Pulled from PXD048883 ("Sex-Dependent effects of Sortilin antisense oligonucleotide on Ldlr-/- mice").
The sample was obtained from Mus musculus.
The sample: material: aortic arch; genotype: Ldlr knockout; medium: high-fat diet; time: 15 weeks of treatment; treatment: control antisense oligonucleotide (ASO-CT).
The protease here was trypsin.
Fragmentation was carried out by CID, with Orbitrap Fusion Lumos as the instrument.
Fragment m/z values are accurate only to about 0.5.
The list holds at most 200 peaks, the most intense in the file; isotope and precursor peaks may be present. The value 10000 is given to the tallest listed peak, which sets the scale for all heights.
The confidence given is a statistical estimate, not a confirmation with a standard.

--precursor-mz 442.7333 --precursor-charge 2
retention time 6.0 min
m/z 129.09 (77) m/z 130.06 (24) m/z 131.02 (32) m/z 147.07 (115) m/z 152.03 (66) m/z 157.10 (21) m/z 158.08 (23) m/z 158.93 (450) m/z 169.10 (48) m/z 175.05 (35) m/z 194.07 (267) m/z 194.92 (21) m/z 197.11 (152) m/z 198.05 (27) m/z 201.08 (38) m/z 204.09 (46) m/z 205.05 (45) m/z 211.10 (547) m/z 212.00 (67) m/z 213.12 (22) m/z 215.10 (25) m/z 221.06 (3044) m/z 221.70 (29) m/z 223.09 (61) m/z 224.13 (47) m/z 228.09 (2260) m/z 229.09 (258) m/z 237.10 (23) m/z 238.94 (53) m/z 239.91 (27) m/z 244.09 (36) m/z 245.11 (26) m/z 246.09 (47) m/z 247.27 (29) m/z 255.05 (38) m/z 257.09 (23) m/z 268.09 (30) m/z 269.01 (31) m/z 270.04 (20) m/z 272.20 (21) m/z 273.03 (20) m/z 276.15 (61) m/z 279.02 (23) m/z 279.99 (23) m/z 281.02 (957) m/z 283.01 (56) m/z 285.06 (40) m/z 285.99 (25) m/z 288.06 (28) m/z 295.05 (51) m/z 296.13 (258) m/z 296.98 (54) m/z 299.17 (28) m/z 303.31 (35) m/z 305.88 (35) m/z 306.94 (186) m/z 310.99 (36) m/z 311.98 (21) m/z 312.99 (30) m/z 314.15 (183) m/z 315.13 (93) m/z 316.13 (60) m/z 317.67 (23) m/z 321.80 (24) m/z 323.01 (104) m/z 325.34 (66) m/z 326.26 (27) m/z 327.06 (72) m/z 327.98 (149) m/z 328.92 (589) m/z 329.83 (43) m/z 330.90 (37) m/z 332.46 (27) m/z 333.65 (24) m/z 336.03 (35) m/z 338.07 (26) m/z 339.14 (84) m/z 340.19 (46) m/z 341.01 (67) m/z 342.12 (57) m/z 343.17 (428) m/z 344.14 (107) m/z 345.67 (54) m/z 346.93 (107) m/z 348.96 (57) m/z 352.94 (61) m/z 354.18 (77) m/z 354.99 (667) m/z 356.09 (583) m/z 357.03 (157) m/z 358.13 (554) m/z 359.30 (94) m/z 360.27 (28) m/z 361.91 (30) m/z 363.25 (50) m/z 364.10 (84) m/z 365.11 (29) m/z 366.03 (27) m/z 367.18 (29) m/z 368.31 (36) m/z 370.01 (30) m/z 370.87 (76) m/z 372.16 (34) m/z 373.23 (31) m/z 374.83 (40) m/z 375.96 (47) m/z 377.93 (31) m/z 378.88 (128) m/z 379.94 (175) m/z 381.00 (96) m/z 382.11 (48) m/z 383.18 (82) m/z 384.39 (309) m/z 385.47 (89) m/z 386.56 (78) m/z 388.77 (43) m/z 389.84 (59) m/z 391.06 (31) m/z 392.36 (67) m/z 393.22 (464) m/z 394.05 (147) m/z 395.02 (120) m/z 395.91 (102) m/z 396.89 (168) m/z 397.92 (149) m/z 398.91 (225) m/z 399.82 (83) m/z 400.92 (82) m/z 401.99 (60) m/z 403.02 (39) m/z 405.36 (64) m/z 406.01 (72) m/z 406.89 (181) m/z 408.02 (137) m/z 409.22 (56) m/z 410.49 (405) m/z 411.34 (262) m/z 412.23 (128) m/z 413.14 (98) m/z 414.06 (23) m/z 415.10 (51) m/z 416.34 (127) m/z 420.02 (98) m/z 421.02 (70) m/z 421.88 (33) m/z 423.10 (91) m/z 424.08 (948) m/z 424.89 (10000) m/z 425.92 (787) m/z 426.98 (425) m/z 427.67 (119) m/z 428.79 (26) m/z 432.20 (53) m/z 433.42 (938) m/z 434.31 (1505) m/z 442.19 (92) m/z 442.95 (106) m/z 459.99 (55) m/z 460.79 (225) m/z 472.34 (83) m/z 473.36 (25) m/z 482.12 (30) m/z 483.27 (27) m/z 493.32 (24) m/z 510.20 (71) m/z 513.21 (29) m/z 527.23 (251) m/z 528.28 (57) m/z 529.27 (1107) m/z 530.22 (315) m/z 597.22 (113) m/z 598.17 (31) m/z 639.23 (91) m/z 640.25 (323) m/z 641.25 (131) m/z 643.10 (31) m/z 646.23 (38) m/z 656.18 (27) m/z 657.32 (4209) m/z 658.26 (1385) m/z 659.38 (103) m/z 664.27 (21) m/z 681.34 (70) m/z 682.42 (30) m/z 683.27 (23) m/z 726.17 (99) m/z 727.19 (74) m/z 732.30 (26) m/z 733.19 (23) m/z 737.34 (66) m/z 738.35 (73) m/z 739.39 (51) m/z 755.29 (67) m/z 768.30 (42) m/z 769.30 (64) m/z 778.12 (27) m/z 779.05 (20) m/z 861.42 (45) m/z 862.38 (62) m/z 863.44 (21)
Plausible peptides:
1. VQQGNPGGK [0.98]
Modified residues: none
Elemental formula: C36H61N13O13
Calculated mass: 883.4512 Da
Precursor mass error: +1.0 ppm
Intensity explained: 28%
Backbone bonds with an ion: 4 of 8
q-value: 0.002
Protein match: Lipoma-preferred partner homolog (Lpp, Q8BFW7)
Organism: Mus musculus
Matched peaks: 358.13 y4; 529.27 y6; 657.32 y7; 393.22 y8++; 228.09 b2; 527.23 b5; 640.25 y7-NH3; 211.10 b2-NH3; 433.42 precursor-H2O++; 359.30 y4 M+1; 528.28 b5 M+1; 530.22 y6 M+1; 641.25 y7-NH3 M+1; 658.26 y7 M+1